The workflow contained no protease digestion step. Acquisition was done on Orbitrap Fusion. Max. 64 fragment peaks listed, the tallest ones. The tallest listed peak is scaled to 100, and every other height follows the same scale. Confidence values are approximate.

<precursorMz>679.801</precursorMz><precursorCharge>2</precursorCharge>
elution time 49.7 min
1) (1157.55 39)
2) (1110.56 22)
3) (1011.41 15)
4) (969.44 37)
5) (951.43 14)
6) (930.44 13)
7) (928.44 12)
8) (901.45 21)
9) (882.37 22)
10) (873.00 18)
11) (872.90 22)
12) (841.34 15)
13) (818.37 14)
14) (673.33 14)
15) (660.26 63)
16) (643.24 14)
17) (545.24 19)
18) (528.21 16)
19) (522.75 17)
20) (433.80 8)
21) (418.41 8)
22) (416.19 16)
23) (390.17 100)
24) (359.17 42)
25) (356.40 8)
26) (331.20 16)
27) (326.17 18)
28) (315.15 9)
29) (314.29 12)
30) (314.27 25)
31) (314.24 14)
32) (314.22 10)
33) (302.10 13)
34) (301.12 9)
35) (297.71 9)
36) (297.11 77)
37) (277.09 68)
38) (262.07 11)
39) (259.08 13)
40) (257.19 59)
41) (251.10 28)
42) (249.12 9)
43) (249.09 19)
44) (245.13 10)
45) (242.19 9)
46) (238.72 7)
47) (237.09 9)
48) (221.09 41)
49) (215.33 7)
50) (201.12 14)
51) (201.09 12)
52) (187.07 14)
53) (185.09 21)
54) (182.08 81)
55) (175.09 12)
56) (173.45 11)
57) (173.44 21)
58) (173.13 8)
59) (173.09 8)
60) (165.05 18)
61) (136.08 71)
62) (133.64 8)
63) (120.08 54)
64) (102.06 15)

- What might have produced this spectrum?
  M[Oxidation]ELKPFNGEDY (confidence 0.99)

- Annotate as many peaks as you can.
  {"b3": 390.17, "y1": 182.08, "y2": 297.11, "imm Y": 136.08, "b2": 277.09, "int. PFNGED": 660.26, "imm F": 120.08, "int. PFN": 359.17, "y8": 969.44, "int. PFNGE": 545.24, "a2": 249.09, "b3-CH4SO": 326.17, "b9-H2O++": 522.75, "int. PFNG": 416.19, "imm E": 102.06, "y7": 841.34, "y8-H2O": 951.43, "int. GED": 302.10, "b2-H2O": 259.08, "int. NGE": 301.12}